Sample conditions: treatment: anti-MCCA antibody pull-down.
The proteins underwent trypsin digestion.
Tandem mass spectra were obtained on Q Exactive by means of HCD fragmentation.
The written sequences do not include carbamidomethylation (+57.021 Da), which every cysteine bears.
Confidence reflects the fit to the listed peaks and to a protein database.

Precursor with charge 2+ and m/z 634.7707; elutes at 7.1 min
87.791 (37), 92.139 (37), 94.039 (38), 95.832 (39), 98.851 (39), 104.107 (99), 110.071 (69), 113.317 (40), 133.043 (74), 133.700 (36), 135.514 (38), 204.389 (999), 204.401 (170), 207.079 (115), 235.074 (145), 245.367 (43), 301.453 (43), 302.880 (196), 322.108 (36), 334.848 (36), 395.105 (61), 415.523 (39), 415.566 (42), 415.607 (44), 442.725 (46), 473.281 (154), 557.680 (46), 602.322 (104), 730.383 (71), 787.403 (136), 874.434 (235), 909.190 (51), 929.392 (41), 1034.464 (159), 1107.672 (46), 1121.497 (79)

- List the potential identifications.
  * M[+15.9949]SCSGQEANLR: very strong, 99%

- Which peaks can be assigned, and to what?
  874.43  y8
1034.46  y9
473.28  y4
235.07  b2
787.40  y7
207.08  a2
602.32  y5
1121.50  y10
133.04  immonium C(cam)
730.38  y6
395.11  b3